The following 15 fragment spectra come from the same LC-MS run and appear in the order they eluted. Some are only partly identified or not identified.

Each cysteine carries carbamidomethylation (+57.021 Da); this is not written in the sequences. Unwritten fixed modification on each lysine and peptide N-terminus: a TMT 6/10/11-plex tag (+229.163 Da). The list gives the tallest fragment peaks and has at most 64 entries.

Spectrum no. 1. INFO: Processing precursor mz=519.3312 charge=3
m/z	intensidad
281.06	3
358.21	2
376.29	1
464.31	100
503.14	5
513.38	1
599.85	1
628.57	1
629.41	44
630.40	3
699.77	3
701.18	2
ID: QKPDPGVK
Confidence: 90%
Other contenders: none
Precursor mass error: +1.0 ppm; Neutral mass: 1554.972 Da
Annotated peaks:
m/z 376.29: y1+
m/z 464.31: b4++
m/z 629.41: y4+
m/z 630.40: y4+ iso1

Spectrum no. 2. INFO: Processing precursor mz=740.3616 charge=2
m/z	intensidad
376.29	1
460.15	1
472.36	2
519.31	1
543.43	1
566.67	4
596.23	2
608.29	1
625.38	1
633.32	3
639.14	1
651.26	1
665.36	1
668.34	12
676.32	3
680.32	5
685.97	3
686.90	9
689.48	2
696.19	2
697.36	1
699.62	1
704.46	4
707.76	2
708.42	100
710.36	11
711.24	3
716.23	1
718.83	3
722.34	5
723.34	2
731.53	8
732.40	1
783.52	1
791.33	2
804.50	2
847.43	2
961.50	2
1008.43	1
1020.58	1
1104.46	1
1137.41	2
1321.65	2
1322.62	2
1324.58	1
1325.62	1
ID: IEVM[Oxidation]ENPSCR
Confidence: 90%
Other contenders: none
Precursor mass error: +1.8 ppm; Neutral mass: 1478.709 Da
Annotated peaks:
m/z 633.32: y5+
m/z 731.53: parent-H2O++
m/z 847.43: b5+

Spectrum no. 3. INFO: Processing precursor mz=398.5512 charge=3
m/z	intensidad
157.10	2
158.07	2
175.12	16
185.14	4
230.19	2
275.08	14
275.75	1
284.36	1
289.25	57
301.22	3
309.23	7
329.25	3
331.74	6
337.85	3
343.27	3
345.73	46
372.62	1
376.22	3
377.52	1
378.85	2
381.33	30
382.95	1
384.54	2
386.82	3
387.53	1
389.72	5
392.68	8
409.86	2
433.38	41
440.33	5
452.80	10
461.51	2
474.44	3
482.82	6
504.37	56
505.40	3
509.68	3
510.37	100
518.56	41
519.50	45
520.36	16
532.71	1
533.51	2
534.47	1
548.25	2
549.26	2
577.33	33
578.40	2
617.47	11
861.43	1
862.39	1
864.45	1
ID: SEMIDITR
Confidence: 75%
Other contenders: another sequence or form 25%
Neutral mass: 1192.632 Da
Annotated peaks:
m/z 157.10: y1-H2O+
m/z 175.12: y1+
m/z 289.25: a1+
m/z 309.23: y5++
m/z 345.73: b4++
m/z 392.68: parent-H2O+++
m/z 504.37: y4+
m/z 505.40: y4+ iso1
m/z 510.37: b7++
m/z 577.33: b3+
m/z 578.40: b3+ iso1
m/z 617.47: y5+

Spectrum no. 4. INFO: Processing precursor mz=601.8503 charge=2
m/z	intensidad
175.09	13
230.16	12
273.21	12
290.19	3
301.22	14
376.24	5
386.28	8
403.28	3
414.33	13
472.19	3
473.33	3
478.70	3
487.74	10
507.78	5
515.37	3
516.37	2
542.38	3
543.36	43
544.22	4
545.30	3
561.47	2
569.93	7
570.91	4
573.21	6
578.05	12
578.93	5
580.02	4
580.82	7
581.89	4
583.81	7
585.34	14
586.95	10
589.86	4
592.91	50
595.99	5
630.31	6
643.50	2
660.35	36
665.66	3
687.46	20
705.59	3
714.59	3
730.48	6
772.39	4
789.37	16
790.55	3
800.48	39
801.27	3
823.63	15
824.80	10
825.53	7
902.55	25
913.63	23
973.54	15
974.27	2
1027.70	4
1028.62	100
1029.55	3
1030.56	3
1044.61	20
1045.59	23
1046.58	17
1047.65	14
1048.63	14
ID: AIESGILDR
Confidence: 99%
Other contenders: none
Precursor mass error: -0.7 ppm; Neutral mass: 1201.686 Da
Annotated peaks:
m/z 175.09: y1+
m/z 273.21: a1+
m/z 290.19: y2+
m/z 301.22: b1+
m/z 403.28: y3+
m/z 414.33: b2+
m/z 515.37: a3+
m/z 543.36: b3+
m/z 544.22: b3+ iso1
m/z 592.91: parent-H2O++
m/z 630.31: b4+
m/z 660.35: y6+
m/z 687.46: b5+
m/z 772.39: y7-NH3+
m/z 789.37: y7+
m/z 790.55: y7+ iso1
m/z 800.48: b6+
m/z 902.55: y8+
m/z 913.63: b7+
m/z 1028.62: b8+
m/z 1029.55: b8+ iso1

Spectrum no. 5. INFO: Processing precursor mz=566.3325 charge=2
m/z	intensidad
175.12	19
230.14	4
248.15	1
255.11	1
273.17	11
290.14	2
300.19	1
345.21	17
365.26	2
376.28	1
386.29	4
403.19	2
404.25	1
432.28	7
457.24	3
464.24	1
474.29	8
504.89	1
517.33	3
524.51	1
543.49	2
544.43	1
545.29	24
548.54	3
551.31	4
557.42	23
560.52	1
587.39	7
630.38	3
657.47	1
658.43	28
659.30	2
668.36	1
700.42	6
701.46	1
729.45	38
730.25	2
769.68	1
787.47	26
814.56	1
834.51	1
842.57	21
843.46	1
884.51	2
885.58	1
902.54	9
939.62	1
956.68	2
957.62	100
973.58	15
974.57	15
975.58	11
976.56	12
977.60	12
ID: DSLIAIDR
Confidence: 99%
Other contenders: none
Precursor mass error: +0.5 ppm; Neutral mass: 1130.650 Da
Annotated peaks:
m/z 175.12: y1+
m/z 273.17: y2-NH3+
m/z 290.14: y2+
m/z 345.21: b1+
m/z 386.29: y3-NH3+
m/z 403.19: y3+
m/z 432.28: b2+
m/z 457.24: y4-NH3+
m/z 474.29: y4+
m/z 517.33: a3+
m/z 545.29: b3+
m/z 557.42: parent-H2O++
m/z 587.39: y5+
m/z 630.38: a4+
m/z 658.43: b4+
m/z 659.30: b4+ iso1
m/z 700.42: y6+
m/z 729.45: b5+
m/z 787.47: y7+
m/z 842.57: b6+
m/z 843.46: b6+ iso1
m/z 957.62: b7+

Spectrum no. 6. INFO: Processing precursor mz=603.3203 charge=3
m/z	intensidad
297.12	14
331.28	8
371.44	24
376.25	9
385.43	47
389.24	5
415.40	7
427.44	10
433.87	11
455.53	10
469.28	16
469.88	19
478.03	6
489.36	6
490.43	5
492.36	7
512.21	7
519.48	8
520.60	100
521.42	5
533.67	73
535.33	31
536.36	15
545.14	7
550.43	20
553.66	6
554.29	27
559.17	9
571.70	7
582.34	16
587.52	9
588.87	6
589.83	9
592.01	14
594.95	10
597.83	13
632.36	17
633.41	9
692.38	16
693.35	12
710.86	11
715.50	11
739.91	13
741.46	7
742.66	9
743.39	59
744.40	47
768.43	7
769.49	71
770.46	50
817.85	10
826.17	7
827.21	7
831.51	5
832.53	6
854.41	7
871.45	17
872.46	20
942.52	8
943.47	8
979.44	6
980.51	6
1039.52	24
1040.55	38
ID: FSAPHPAQPWEGVR
Confidence: 99%
Other contenders: none
Precursor mass error: +1.2 ppm; Neutral mass: 1806.939 Da
Annotated peaks:
m/z 331.28: y3+
m/z 385.43: b5++
m/z 433.87: b6++
m/z 469.28: b7++
m/z 520.60: y9++
m/z 533.67: b8++
m/z 535.33: b3+
m/z 536.36: b3+ iso1
m/z 588.87: y10++
m/z 632.36: b4+
m/z 633.41: b4+ iso1
m/z 741.46: a5+
m/z 743.39: y6+
m/z 769.49: b5+
m/z 817.85: b13++
m/z 854.41: y7-NH3+
m/z 871.45: y7+
m/z 942.52: y8+
m/z 1039.52: y9+

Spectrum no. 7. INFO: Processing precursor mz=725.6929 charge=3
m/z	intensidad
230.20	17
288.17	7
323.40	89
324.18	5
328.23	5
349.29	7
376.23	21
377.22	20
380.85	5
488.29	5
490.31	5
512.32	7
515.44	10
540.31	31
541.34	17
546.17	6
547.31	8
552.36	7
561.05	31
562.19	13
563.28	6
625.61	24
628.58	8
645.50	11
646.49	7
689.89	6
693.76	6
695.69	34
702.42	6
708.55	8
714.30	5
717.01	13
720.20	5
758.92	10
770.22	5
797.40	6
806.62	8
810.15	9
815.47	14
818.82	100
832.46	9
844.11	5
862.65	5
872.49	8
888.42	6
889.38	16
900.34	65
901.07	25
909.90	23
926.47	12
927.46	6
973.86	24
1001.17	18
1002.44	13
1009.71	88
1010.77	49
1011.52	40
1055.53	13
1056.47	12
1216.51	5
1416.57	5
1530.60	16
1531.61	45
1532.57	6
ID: FYPCEECAEDLRK
Confidence: 99%
Other contenders: none
Precursor mass error: +1.2 ppm; Neutral mass: 2174.057 Da
Annotated peaks:
m/z 323.40: y3++
m/z 349.29: a1+
m/z 376.23: y1+
m/z 380.85: y4++
m/z 512.32: a2+
m/z 540.31: b2+
m/z 561.05: y7++
m/z 625.61: y8++
m/z 645.50: y3+
m/z 689.89: y9++
m/z 708.55: b9++
m/z 797.40: b4+
m/z 818.82: y11++
m/z 872.49: y5-NH3+
m/z 889.38: y5+
m/z 900.34: b12++ or y12++
m/z 926.47: b5+
m/z 927.46: b5+ iso1
m/z 1055.53: b6+
m/z 1530.60: b10+

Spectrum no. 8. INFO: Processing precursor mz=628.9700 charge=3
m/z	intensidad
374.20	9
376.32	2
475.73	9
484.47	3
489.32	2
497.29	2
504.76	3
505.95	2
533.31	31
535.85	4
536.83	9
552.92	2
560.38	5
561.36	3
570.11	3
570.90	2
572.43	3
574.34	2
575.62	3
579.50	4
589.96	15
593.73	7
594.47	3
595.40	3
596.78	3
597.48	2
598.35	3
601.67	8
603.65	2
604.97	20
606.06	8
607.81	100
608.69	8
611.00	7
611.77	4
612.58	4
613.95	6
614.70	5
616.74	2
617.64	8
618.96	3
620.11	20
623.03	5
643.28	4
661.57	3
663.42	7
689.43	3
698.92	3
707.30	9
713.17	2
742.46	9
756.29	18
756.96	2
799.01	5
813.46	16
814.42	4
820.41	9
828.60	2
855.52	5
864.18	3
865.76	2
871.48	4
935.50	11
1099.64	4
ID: YMAFAHDLM[Oxidation]ADAQR
Confidence: 99%
Other contenders: none
Precursor mass error: +1.1 ppm; Neutral mass: 1883.888 Da
Annotated peaks:
m/z 374.20: y3+
m/z 475.73: b6++
m/z 489.32: y4+
m/z 533.31: b7++
m/z 536.83: y9++
m/z 560.38: y5+
m/z 572.43: y10++
m/z 589.96: b8++
m/z 595.40: b3+
m/z 663.42: b9++
m/z 698.92: b10++
m/z 707.30: y6+
m/z 742.46: b4+
m/z 756.29: b11++
m/z 813.46: b5+
m/z 814.42: b5+ iso1
m/z 820.41: y7+
m/z 935.50: y8+

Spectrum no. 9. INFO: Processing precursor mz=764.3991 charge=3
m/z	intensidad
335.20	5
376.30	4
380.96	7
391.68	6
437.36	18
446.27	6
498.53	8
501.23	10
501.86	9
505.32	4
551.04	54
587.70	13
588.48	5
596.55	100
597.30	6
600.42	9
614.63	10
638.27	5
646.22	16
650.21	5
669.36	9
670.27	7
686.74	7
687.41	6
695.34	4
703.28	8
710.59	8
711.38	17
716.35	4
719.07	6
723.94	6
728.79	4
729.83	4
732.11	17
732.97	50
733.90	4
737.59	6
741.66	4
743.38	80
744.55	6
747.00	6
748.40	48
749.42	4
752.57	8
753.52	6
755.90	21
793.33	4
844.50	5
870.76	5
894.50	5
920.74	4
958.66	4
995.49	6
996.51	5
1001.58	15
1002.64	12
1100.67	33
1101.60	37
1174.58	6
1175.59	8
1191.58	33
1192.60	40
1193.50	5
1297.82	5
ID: EQICLQVPVNENDM[Oxidation]K
Confidence: 99%
Other contenders: none
Precursor mass error: +2.3 ppm; Neutral mass: 2290.175 Da
Annotated peaks:
m/z 376.30: y1+
m/z 437.36: b5++
m/z 501.23: b6++
m/z 505.32: y2-H2O+
m/z 551.04: b7++
m/z 596.55: y8++
m/z 600.42: b3+
m/z 646.22: y9++
m/z 743.38: b4-NH3+
m/z 744.55: b4-NH3+ iso1
m/z 752.57: y4+
m/z 995.49: y6+
m/z 996.51: y6+ iso1
m/z 1001.58: b6+
m/z 1002.64: b6+ iso1
m/z 1100.67: b7+
m/z 1174.58: y8-NH3+
m/z 1191.58: y8+

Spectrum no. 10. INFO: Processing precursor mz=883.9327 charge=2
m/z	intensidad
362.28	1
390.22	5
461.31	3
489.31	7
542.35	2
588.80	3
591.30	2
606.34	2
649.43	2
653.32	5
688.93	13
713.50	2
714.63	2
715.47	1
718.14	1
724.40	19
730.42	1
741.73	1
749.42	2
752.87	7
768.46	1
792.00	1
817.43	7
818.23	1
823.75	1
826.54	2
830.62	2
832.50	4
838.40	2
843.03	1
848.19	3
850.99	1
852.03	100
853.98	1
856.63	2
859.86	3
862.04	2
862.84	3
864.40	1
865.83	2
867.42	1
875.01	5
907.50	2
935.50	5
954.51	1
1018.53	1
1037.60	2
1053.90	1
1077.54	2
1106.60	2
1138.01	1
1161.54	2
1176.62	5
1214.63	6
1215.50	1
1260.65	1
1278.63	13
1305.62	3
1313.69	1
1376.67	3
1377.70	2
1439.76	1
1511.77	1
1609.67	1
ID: CVPYWPEVGM[Oxidation]QR
Confidence: 99%
Other contenders: none
Precursor mass error: +1.4 ppm; Neutral mass: 1765.851 Da
Annotated peaks:
m/z 390.22: b1+
m/z 461.31: a2+
m/z 489.31: b2+
m/z 591.30: y9++
m/z 606.34: y5+
m/z 749.42: b4+
m/z 832.50: y7+
m/z 875.01: parent-H2O++
m/z 907.50: a5+
m/z 935.50: b5+
m/z 1161.54: b7+
m/z 1278.63: y10+

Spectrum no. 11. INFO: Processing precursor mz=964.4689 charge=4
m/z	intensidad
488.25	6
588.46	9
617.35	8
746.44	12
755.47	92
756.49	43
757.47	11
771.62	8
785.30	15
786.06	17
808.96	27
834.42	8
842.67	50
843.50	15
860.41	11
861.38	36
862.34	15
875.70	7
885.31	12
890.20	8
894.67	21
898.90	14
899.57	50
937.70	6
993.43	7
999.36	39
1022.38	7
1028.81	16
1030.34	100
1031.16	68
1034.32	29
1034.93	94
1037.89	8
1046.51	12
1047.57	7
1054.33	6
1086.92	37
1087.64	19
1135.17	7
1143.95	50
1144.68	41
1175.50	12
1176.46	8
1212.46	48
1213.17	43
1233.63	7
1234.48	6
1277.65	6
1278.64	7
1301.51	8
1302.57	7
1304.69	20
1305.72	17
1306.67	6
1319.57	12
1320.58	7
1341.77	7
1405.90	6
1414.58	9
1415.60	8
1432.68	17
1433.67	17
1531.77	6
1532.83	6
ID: EEEEDGQEGSIHNLPLVTSQRPFYDGPMPTPR
Confidence: 90%
Other contenders: none
Precursor mass error: +1.2 ppm; Neutral mass: 3853.846 Da
Annotated peaks:
m/z 488.25: b2+
m/z 588.46: b8++
m/z 617.35: b3+
m/z 746.44: b4+
m/z 755.47: y7+
m/z 756.49: y7+ iso1
m/z 785.30: b12++
m/z 842.67: b13++
m/z 860.41: b21+++
m/z 861.38: b5+
m/z 862.34: b5+ iso1
m/z 875.70: y15++
m/z 898.90: b14++
m/z 1030.34: y18++
m/z 1034.32: b25+++
m/z 1046.51: b7+
m/z 1047.57: b7+ iso1
m/z 1086.92: y19++
m/z 1143.95: y20++
m/z 1175.50: b8+
m/z 1176.46: b8+ iso1
m/z 1212.46: y21++
m/z 1277.65: y11+
m/z 1301.51: b10-H2O+
m/z 1319.57: b10+
m/z 1320.58: b10+ iso1
m/z 1414.58: b11-H2O+
m/z 1415.60: b11-H2O+ iso1
m/z 1432.68: b11+

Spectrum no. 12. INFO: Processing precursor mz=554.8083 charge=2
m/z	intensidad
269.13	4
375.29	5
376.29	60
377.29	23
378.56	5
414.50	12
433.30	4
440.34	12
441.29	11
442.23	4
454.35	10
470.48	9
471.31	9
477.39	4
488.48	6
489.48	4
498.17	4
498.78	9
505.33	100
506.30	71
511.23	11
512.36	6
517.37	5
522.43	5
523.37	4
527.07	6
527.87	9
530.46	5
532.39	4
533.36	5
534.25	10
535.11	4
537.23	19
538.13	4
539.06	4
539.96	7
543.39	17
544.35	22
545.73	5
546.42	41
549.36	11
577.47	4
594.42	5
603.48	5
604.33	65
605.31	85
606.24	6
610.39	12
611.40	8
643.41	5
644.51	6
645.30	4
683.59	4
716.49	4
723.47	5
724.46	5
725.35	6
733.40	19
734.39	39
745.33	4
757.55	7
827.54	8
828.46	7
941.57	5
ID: no reliable match
Neutral mass: 1107.602 Da

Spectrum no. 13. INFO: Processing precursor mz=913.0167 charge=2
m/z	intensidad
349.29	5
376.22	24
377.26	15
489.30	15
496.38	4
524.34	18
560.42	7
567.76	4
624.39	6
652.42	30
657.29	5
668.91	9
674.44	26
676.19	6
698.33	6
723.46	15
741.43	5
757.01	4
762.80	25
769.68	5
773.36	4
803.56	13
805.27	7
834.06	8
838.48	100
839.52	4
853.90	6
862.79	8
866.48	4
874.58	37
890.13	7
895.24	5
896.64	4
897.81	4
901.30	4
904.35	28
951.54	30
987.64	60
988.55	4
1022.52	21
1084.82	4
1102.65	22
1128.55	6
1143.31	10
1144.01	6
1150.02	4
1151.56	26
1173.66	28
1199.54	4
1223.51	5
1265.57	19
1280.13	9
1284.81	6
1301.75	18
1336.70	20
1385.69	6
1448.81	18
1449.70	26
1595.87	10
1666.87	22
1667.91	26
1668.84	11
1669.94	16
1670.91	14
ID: FFQADIAENALK
Confidence: 99%
Other contenders: none
Precursor mass error: +0.1 ppm; Neutral mass: 1824.019 Da
Annotated peaks:
m/z 349.29: a1+
m/z 376.22: y1+
m/z 377.26: b1+
m/z 489.30: y2+
m/z 496.38: a2+
m/z 524.34: b2+
m/z 560.42: y3+
m/z 624.39: a3+
m/z 652.42: b3+
m/z 674.44: y4+
m/z 723.46: b4+
m/z 803.56: y5+
m/z 838.48: b5+
m/z 839.52: b5+ iso1
m/z 874.58: y6+
m/z 904.35: parent-H2O++
m/z 951.54: b6+
m/z 987.64: y7+
m/z 988.55: y7+ iso1
m/z 1022.52: b7+
m/z 1102.65: y8+
m/z 1151.56: b8+
m/z 1173.66: y9+
m/z 1265.57: b9+
m/z 1284.81: y10-NH3+
m/z 1301.75: y10+
m/z 1336.70: b10+
m/z 1448.81: y11+
m/z 1449.70: b11+

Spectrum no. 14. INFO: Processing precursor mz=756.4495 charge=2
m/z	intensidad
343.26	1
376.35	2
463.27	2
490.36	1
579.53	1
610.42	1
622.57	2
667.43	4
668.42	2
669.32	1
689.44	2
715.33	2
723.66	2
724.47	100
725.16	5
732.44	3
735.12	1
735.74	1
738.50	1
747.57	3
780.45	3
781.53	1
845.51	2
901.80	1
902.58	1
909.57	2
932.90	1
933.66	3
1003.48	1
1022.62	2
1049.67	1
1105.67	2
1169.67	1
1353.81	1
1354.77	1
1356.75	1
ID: LM[Oxidation]LELGFSK
Confidence: 90%
Other contenders: none
Precursor mass error: +0.6 ppm; Neutral mass: 1510.884 Da
Annotated peaks:
m/z 376.35: y1+
m/z 610.42: y3+
m/z 667.43: y4+
m/z 668.42: y4+ iso1
m/z 732.44: b4+
m/z 747.57: parent-H2O++
m/z 780.45: y5+
m/z 781.53: y5+ iso1
m/z 845.51: b5+
m/z 1022.62: y7+

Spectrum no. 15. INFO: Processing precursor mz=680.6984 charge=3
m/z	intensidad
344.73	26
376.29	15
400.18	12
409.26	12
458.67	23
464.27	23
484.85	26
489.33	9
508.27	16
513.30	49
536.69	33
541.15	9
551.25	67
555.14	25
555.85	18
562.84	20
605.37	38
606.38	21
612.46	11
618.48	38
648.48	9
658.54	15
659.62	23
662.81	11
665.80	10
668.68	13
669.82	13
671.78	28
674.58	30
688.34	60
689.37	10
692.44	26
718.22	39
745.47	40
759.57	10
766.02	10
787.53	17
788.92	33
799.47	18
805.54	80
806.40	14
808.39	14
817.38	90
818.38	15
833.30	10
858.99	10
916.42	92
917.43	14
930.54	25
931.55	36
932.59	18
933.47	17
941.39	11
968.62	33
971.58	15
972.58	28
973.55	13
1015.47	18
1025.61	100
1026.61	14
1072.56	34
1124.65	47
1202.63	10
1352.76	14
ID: VLYSLYGVVEHSGTMR
Confidence: 99%
Other contenders: none
Precursor mass error: +1.0 ppm; Neutral mass: 2039.073 Da
Annotated peaks:
m/z 344.73: y6++
m/z 409.26: y7++
m/z 458.67: y8++
m/z 464.27: y4+
m/z 508.27: y9++
m/z 536.69: y10++
m/z 551.25: y5+
m/z 562.84: b8++
m/z 605.37: b3+
m/z 612.46: b9++
m/z 618.48: y11++
m/z 688.34: y6+
m/z 689.37: y6+ iso1
m/z 692.44: b4+
m/z 718.22: y13++
m/z 745.47: b11++
m/z 787.53: b5-H2O+
m/z 788.92: b12++
m/z 805.54: b5+
m/z 806.40: b5+ iso1
m/z 817.38: y7+
m/z 818.38: y7+ iso1
m/z 858.99: b14-H2O++
m/z 916.42: y8+
m/z 917.43: y8+ iso1
m/z 968.62: b6+
m/z 1015.47: y9+
m/z 1025.61: b7+
m/z 1026.61: b7+ iso1
m/z 1072.56: y10+
m/z 1124.65: b8+
m/z 1352.76: b10+

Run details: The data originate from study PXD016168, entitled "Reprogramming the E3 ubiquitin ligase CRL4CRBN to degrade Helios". Organism: Homo sapiens. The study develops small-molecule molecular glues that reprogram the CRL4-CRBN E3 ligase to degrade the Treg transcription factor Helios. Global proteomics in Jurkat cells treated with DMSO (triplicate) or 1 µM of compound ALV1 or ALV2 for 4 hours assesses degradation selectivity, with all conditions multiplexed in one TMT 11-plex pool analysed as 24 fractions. Urea lysis, reduction/alkylation, methanol/chloroform precipitation, LysC/trypsin digestion, TMT 11-plex labelling, high-pH reversed-phase fractionation into 24 pooled fractions; nanoLC 190 min gradient on Orbitrap Fusion Lumos. Recorded for this sample: run type: fraction series; strain: Jurkat; material: cells; health: T-cell acute lymphoblastic leukemia cell line; time: 4 hours; tmt channels: vehicle (DMSO) x3, ALV1 1 µM, ALV2 1 µM; fraction: 9. The proteins underwent trypsin digestion. Acquired on Orbitrap Fusion Lumos with CID. Fragment tolerance: 0.5 m/z.